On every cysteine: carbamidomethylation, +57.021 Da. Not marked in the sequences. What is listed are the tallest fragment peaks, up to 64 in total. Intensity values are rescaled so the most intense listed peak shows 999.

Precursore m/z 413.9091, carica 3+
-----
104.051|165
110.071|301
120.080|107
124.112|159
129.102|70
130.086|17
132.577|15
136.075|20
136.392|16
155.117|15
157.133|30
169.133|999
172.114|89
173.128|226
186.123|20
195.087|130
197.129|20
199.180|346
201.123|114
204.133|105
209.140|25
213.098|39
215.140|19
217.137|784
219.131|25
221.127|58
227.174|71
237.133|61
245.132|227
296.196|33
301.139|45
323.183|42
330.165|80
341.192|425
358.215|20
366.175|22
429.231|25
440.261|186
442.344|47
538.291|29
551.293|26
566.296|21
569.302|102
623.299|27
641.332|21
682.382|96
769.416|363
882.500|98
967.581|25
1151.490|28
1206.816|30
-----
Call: LMLLSLEVHGK - 0.99
Mods: none
Monoisotopic mass: 1238.7057 Da
Precursor mass error: -0.2 ppm
Matched intensity: 68%
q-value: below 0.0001
Protein: Sulfatase-modifying factor enzyme-like domain-containing protein (HMPREF9195_00570, A0AA87TFT5)
Location: 48-58
Observed mass: 1238.705 Da
Fragment annotation: 204.13 (y2 +GK), 341.19 (y3 +H), 440.26 (y4 +V), 569.30 (y5 +E), 682.38 (y6 +L), 769.42 (y7 +S), 882.50 (y8 +L), 245.13 (b2 +LM), 358.22 (b3 +L), 129.10 (y1-H2O), 130.09 (y1-NH3), 186.12 (y2-H2O), 323.18 (y3-H2O), 551.29 (y5-H2O), 217.14 (a2), 173.13 (LS-CO internal), 195.09 (HG internal), 199.18 (LL-CO internal), 201.12 (LS internal), 209.14 (VH-CO internal), 227.17 (LL internal), 237.13 (VH internal), 330.17 (SLE internal), 366.18 (EVH internal), 429.23 (SLEV internal), 104.05 (M immonium), 110.07 (H immonium)

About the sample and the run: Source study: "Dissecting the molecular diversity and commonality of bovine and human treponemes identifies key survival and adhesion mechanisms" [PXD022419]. The sample: material: cell pellet. Digestion protease: trypsin. Which instrument? Q Exactive.